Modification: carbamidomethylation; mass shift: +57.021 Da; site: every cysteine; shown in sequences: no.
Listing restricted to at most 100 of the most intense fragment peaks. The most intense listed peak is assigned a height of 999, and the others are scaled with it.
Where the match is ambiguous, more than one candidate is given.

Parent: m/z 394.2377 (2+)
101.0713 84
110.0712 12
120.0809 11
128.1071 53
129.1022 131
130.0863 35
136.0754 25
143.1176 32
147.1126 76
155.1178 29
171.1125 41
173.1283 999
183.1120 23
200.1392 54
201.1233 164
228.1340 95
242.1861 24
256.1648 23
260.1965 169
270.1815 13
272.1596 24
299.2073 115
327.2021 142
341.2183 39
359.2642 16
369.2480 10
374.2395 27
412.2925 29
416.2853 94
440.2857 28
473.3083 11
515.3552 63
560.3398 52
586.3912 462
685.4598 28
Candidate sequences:
1. NLSVGGLK, 95%
Mods: none; Chemical formula: C34H62N10O11; Cleavages seen: 5 of 7; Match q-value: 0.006; Residues whose order the peaks leave open: N1-L2
Ions assigned: 260.1965 y2 | 129.1022 y1-H2O | 299.2073 y3-H2O | 228.1340 b2 | 147.1126 y1 | 200.1392 a2 | 560.3398 y6 | 130.0863 y1-NH3 | 374.2395 y4 | 242.1861 y2-H2O | 272.1596 y6-NH3^2 | 473.3083 y5

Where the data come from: Proteolysis was carried out with trypsin. Fragmented by HCD.